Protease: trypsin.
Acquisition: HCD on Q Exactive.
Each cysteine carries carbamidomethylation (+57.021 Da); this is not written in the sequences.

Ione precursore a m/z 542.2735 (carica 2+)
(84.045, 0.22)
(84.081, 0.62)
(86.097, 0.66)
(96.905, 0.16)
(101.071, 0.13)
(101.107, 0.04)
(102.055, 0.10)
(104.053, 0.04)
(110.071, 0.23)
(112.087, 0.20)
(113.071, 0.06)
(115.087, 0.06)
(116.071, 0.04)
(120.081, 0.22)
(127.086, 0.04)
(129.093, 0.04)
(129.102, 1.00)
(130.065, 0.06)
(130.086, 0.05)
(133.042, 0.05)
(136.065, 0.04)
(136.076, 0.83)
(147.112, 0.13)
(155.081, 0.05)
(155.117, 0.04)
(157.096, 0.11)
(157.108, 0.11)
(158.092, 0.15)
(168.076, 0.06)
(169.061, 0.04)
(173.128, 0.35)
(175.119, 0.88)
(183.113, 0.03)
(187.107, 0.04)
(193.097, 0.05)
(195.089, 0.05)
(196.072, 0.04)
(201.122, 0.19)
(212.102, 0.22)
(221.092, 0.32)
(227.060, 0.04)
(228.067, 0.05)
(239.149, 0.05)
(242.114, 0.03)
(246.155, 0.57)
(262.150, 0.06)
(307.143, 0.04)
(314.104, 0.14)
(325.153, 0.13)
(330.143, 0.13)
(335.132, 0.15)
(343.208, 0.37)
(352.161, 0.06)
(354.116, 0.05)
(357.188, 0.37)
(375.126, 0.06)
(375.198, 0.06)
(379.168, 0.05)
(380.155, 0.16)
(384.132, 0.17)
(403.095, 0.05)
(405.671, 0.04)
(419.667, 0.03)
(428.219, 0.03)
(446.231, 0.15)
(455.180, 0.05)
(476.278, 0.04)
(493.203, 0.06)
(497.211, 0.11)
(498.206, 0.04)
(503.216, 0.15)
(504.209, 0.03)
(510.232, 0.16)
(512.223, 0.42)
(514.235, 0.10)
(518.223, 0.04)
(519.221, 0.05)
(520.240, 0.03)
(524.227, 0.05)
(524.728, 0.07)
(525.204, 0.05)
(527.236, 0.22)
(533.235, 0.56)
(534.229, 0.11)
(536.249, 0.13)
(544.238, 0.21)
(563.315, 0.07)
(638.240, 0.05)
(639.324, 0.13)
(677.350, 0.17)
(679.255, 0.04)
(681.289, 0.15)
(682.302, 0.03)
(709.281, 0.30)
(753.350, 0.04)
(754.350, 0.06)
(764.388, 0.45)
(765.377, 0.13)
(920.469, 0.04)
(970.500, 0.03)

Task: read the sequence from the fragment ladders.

Precursor m/z 542.2735, charge 2+, neutral mass 1082.532 Da.

The y ions, taken from the C-terminus, build up from water plus a proton (19.018):
y1 175.119: +156.101 = R
y2 262.150: +87.031 = S
y4 476.278: +214.128 = perhaps L/I + T (order unknown)
y5 563.315: +87.037 = S
y6 677.350: +114.035 = N
y7 764.388: +87.038 = S
y9 920.469: +156.081 = perhaps G + V (order unknown)
Gap from the last y ion to MH+: 163.07 = Y

So far the sequence reads Y[gap 156.081]SNS[gap 214.128]SR, with masses in place of the unread parts.

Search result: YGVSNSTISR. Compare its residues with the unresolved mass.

GV accounts for the 156.081 gap (calc. 156.090).
TI accounts for the 214.128 gap (calc. 214.132).
Peptide mass: 1082.536 Da (calculated).

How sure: firm, 99%
Annotated peaks: 86.097 is imm L/I | 112.087 is imm R-NH3 | 136.076 is imm Y | 157.108 is y1-H2O | 158.092 is y1-NH3 | 175.119 is y1 | 193.097 is a2 | 221.092 is b2 | 262.150 is y2 | 476.278 is y4 | 503.216 is b5-H2O | 504.209 is b5-NH3 | 563.315 is y5 | 677.350 is y6 | 764.388 is y7 | 920.469 is y9